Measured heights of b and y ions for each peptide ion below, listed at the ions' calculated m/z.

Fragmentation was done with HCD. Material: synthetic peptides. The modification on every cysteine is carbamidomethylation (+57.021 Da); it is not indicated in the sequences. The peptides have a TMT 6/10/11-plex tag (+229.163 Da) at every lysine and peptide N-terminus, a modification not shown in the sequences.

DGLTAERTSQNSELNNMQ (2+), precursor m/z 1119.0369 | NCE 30
147.076 10 y1
278.117 10 y2
345.197 44 b1
392.160 4 y3
402.219 6 b2
506.203 5 y4
515.303 10 b3
616.350 8 b4
619.287 5 y5
644.838 2 b10^2
687.387 4 b5
701.860 5 b11^2
745.376 4 b12^2
809.897 32 b13^2
816.430 11 b6
866.439 18 b14^2
923.461 37 b15^2
980.482 100 b16^2
1046.002 63 b17^2
1073.579 4 b8
1160.611 3 b9
1288.669 3 b10
1402.712 3 b11
1421.644 4 y12
1489.744 2 b12
1550.686 3 y13
1618.787 7 b13
1621.724 2 y14
1722.771 3 y15
1731.871 4 b14
1845.914 2 b15
1892.877 8 y17

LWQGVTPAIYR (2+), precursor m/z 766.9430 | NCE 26
175.119 35 y1
338.182 6 y2
343.254 96 b1
529.334 45 b2
619.356 22 y5
657.392 42 b3
714.414 8 b4
720.404 19 y6
813.482 31 b5
819.472 8 y7
876.494 55 y8
914.530 44 b6
1004.552 44 y9
1082.620 20 b8
1190.632 100 y10
1195.704 32 b9
1358.767 27 b10

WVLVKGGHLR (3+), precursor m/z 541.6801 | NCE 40
175.119 100 y1
288.203 10 y2
416.250 32 b1
425.262 4 y3
448.785 5 y6^2
482.283 2 y4
498.319 9 y7^2
515.318 24 b2
539.305 14 y5
542.868 17 b5^2
554.861 18 y8^2
571.379 6 b6^2
599.889 46 b7^2
604.395 28 y9^2
628.402 19 b3
668.419 27 b8^2
727.470 8 b4
896.563 7 y6
995.631 4 y7
1108.715 5 y8
1207.784 3 y9

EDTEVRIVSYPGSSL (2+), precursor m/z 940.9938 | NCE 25
460.240 100 y5
474.240 67 b2
711.377 33 b10^2
831.930 33 b13^2
875.446 33 b14^2

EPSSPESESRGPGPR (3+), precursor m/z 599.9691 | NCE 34
175.119 11 y1
213.627 1 y4^2
272.172 3 y2
320.188 2 y6^2
329.193 2 y3
359.213 64 b1
363.704 100 y7^2
426.246 9 y4
428.225 2 y8^2
456.266 2 b2
471.741 87 y9^2
483.267 24 y5
543.298 8 b3
584.789 9 y11^2
628.305 4 y12^2
630.330 50 b4
658.320 16 b10^2
671.821 3 y13^2
686.831 6 b11^2
720.347 88 y14^2
726.401 2 y7
763.868 8 b13^2
812.394 9 b14^2
856.425 17 b6
943.457 2 b7
1072.500 9 b8

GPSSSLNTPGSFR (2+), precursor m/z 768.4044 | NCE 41
175.119 94 y1
287.192 81 b1
322.187 19 y2
384.244 6 b2
409.219 9 y3
466.241 9 y4
471.276 25 b3
558.308 41 b4
563.294 98 y5
645.341 100 b5
664.341 19 y6
758.425 60 b6
778.384 19 y7
872.468 97 b7
891.468 14 y8
973.515 26 b8
978.500 16 y9
1065.532 15 y10
1127.589 3 b10
1152.564 13 y11
1214.621 5 b11
1249.617 26 y12

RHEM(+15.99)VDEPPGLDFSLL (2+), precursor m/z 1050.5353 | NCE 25
753.882 11 b11^2
811.396 100 b12^2
861.472 11 y8
884.930 33 b13^2
928.446 44 b14^2
958.524 100 y9
984.988 67 b15^2
1013.504 78 b6
1087.567 33 y10
1142.546 78 b7

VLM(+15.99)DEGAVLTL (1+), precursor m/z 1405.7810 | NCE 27
329.239 14 b1
442.323 15 b2
589.358 13 b3
704.385 33 b4
817.430 1 y8
833.428 29 b5
890.449 12 b6
961.486 49 b7
964.466 2 y9
1060.555 100 b8
1077.550 4 y10
1173.639 77 b9
1274.686 35 b10

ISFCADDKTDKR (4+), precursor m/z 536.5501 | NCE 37
175.119 7 y1
266.692 100 y2^2
324.206 2 y3^2
343.254 7 b1
369.241 21 y5^3
407.584 24 y6^3
430.286 9 b2
445.926 1 y7^3
469.605 1 y8^3
532.377 3 y2
553.358 3 y5^2
571.971 1 y10^3
577.355 8 b3
600.982 9 y11^3
610.872 3 y6^2
657.027 9 b11^3
668.385 2 y7^2
698.371 1 b8^2
703.904 3 y8^2
737.385 3 b4
783.919 2 y9^2
806.408 33 b10^2
808.422 1 b5
857.453 1 y10^2
900.969 5 y11^2
923.449 10 b6
1038.476 8 b7

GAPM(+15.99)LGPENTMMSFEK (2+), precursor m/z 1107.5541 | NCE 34
287.192 27 b1
358.229 100 b2
376.276 57 y1
455.282 5 b3
505.318 24 y2
602.317 16 b4
652.387 27 y3
715.401 16 b5
739.419 43 y4
772.422 14 b6
870.459 24 y5
928.943 8 y14^2
998.518 5 b8
1001.500 22 y6
1102.547 19 y7
1216.590 16 y8
1345.633 8 y9
1442.686 24 y10
1499.707 32 y11
1612.791 8 y12

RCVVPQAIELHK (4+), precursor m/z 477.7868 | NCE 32
193.639 3 b1^2
257.171 100 y2^2
273.655 2 b2^2
313.713 36 y3^2
323.189 5 b3^2
372.723 20 b4^2
376.276 96 y1
378.234 5 y4^2
388.903 3 y8^3
421.249 6 b5^2
434.776 3 y5^2
470.295 5 y6^2
485.279 56 b6^2
511.624 3 b11^3
513.335 76 y2
520.797 100 b7^2
577.339 35 b8^2
582.851 12 y8^2
626.419 21 y3
641.861 95 b9^2
645.370 2 b3
698.403 18 b10^2
744.439 12 b4
755.461 19 y4
868.545 2 y5
969.550 2 b6
1040.587 7 b7
1282.714 2 b9

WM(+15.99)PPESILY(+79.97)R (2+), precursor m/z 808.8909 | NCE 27
175.119 25 y1
416.250 48 b1
418.149 4 y2
531.233 5 y3
563.285 100 b2
644.317 4 y4
731.349 22 y5
886.433 12 b5
957.444 7 y7
973.465 3 b6
1054.497 69 y8
1086.549 7 b7
1201.532 8 y9

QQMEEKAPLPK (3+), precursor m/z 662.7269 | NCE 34
237.168 1 y2^2
342.236 1 y4^2
358.229 21 b1
376.276 8 y1
473.328 100 y2
486.287 10 b2
556.384 19 y6^2
586.413 3 y3
616.839 49 b6^2
617.328 28 b3
620.905 15 y7^2
652.358 86 b7^2
683.465 57 y4
685.426 8 y8^2
700.884 8 b8^2
746.370 11 b4
750.947 10 y9^2
754.502 14 y5
757.426 35 b9^2
814.976 17 y10^2
875.413 10 b5
1303.708 2 b7

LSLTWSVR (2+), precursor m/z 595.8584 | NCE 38
175.119 100 y1
274.187 6 y2
343.254 32 b1
361.219 5 y3
430.286 18 b2
543.370 20 b3
547.299 7 y4
644.418 45 b4
648.346 10 y5
761.430 9 y6
830.497 12 b5
848.462 36 y7
917.529 23 b6